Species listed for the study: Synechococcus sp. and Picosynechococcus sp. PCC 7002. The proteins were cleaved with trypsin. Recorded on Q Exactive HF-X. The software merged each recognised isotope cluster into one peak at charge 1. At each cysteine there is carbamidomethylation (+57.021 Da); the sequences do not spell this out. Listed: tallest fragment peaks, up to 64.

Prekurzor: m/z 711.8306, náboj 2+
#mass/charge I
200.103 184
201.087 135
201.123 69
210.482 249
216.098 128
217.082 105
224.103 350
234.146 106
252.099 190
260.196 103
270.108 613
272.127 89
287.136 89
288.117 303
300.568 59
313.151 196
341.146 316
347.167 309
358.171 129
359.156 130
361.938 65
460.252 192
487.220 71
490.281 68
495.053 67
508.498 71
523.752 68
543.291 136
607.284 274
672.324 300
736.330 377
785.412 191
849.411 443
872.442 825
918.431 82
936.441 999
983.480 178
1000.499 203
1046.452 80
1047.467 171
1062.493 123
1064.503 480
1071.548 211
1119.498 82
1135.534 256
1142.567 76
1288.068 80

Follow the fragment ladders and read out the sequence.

The precursor is at m/z 711.8306, its charge is 2+, and its neutral mass is 1421.647 Da.

Reading the y ions from the C-terminus, with water plus a proton (19.018) as the start:
y? 347.167: +328.149 = a gap of unknown composition
y? 460.252: +113.085 = L/I
y? 607.284: +147.032 = M(+15.99)
y? 736.330: +129.046 = E
y? 849.411: +113.081 = L/I
y? 936.441: +87.030 = S
y? 1064.503: +128.062 = Q
y? 1135.534: +71.031 = A
The whole peptide (MH+) lies 287.12 above the last y ion, matching a gap that could be T + W

Start at 1.007 (a proton) and follow the b series from the N-terminus:
b2 217.082: +216.075 = a gap that could be D + T, or E + S
b3 288.117: +71.035 = A
b4 359.156: +71.039 = A
b5 487.220: +128.064 = Q

These singly charged ions give only part of the sequence: <216.075>AAQSLEM(ox)L<328.149>. L stands for leucine or isoleucine, which have the same mass.

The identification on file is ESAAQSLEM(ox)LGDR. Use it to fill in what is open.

216.075: ES, 216.075 by calculation
328.149: GDR, 328.150 by calculation
Its calculated mass is 1421.646 Da, and the precursor gives 1421.647.

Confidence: 0.99
Fragment annotation: 347.167 y3, 460.252 y4, 607.284 y5, 736.330 y6, 849.411 y7, 936.441 y8, 1064.503 y9, 1135.534 y10, 217.082 b2, 288.117 b3, 359.156 b4, 487.220 b5, 543.291 y5-CH4SO, 785.412 y7-CH4SO, 872.442 y8-CH4SO, 918.431 y8-H2O, 1000.499 y9-CH4SO, 1047.467 y9-NH3, 523.752 y9-H2O^2, 1071.548 y10-CH4SO, 270.108 b3-H2O, 341.146 b4-H2O, 200.103 internal-AQ, 201.123 internal-SL, 216.098 internal-QS, 287.136 internal-AQS, 358.171 internal-SAAQ